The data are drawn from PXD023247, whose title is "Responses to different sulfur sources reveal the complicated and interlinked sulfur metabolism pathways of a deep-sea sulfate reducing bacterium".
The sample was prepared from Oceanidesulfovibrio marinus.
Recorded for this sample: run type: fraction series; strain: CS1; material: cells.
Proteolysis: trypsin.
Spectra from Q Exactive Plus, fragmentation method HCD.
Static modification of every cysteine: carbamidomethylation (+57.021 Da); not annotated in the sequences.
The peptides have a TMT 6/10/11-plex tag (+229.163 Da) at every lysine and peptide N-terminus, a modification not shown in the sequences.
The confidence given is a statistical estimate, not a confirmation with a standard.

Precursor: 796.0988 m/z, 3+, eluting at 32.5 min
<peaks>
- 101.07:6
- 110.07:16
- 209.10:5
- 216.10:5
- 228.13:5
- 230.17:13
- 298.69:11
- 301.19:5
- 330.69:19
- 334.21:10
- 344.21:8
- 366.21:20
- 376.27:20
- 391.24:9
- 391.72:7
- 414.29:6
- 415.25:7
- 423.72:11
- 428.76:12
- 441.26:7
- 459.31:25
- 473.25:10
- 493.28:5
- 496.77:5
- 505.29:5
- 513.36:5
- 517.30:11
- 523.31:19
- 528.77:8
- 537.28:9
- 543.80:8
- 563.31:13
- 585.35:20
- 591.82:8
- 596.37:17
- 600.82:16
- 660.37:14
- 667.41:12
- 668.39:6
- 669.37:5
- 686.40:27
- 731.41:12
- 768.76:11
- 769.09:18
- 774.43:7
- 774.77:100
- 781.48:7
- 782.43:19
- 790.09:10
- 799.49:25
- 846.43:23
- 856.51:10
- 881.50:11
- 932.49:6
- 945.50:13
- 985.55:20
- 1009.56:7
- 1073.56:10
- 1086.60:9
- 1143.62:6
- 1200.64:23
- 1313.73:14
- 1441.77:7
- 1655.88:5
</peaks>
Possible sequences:
* NAGLTIGETGGIQVDAHM[Oxidation]K - very strong
PTMs: oxidation on M18; Intensity explained: 83%; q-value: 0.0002; Stretches of unproven order: G3-L4
Assigned peaks:
precursor-CH4SO 3+	774.77
b5	686.40
b6	799.49
y2-CH4SO	459.31
b11	1200.64
y5	846.43
y1	376.27
b4	585.35
y4 2+	366.21
b8	985.55
y3 2+	330.69
y2	523.31
y5-CH4SO	782.43
y3-CH4SO	596.37
immonium H	110.07
y3	660.37
b12	1313.73
intact tag	230.17
y6	945.50
y4-CH4SO	667.41
y4	731.41
y5 2+	423.72
y3-CH4SO 2+	298.69
y6-CH4SO	881.50
y7	1073.56
y4-CH4SO 2+	334.21
y6 2+	473.25
b7	856.51
precursor-H2O 3+	790.09
y7 2+	537.28
b9	1086.60
y7-NH3 2+	528.77
b1	344.21
y7-CH4SO	1009.56
y6-CH4SO 2+	441.26
b2	415.25
b6-H2O	781.48
y5-CH4SO 2+	391.72
b13	1441.77
immonium Q	101.07
b5-H2O	668.39
b17 2+	932.49
b10	1143.62
int(TGG)	216.10
int(AH)	209.10
b5-NH3	669.37
y7-CH4SO 2+	505.29
b15	1655.88
int(QV)	228.13